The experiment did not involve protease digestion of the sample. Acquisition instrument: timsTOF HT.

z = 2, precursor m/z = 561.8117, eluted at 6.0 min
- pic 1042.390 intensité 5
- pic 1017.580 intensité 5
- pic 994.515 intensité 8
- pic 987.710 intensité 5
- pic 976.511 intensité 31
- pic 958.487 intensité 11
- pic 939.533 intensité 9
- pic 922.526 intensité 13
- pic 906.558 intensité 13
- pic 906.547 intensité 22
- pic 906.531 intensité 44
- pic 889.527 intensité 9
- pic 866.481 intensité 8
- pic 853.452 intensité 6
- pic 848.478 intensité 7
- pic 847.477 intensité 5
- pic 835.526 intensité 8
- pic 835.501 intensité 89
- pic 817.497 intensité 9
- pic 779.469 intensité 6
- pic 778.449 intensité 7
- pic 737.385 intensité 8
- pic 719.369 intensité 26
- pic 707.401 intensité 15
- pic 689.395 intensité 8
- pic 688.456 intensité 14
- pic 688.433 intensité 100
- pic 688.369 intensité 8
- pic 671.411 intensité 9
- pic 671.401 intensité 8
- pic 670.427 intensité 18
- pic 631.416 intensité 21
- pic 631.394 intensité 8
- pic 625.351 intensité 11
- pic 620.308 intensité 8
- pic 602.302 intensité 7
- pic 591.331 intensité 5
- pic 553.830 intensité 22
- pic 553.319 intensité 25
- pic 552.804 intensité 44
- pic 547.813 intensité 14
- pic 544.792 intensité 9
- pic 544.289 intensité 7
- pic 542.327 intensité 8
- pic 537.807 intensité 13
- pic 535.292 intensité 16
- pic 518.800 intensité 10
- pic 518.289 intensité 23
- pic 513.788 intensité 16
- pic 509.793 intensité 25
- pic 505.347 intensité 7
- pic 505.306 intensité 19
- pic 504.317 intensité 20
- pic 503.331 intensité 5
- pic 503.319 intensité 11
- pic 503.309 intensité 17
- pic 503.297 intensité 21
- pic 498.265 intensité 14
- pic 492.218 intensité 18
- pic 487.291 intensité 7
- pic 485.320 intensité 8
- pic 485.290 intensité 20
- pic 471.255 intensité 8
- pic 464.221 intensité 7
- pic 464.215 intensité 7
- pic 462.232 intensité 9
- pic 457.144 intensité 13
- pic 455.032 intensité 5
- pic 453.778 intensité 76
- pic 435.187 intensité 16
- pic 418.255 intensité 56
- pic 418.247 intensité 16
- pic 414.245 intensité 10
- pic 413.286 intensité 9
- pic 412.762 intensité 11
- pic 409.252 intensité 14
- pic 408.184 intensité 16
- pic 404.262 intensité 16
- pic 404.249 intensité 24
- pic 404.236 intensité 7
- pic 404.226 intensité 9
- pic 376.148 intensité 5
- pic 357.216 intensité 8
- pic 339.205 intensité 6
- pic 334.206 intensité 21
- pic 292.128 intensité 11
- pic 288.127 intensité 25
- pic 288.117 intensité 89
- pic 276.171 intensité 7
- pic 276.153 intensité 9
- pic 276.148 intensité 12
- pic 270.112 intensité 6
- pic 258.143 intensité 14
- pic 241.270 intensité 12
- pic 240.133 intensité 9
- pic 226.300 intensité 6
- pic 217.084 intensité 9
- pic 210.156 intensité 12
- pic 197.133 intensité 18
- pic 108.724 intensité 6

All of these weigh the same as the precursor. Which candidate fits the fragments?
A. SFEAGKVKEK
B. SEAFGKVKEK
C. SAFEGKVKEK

B
Ion types: b and y; matched: 12 for A, 18 for B and 12 for C.

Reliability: almost certain
Peaks accounted for:
* 217.084 = b2
* 258.143 = y2-H2O
* 270.112 = b3-H2O
* 276.153 = y2
* 288.117 = b3
* 339.205 = int(VKE-H2O)
* 357.216 = int(VKE)
* 404.226 = int(AFGK)
* 404.249 = y3
* 409.252 = y7-H2O(2+)
* 413.286 = int(GKVK)
* 418.255 = y7(2+)
* 435.187 = b4
* 453.778 = y8(2+)
* 464.215 = a5
* 492.218 = b5
* 503.319 = y4
* 518.289 = y9(2+)
* 552.804 = precursor-H2O(2+)
* 602.302 = b6-H2O
* 620.308 = b6
* 631.416 = y5
* 670.427 = y6-H2O
* 671.411 = y6-NH3
* 688.433 = y6
* 719.369 = b7
* 817.497 = y7-H2O
* 835.501 = y7
* 847.477 = b8
* 889.527 = y8-NH3
* 906.547 = y8
* 958.487 = b9-H2O
* 976.511 = b9
* 1017.580 = y9-H2O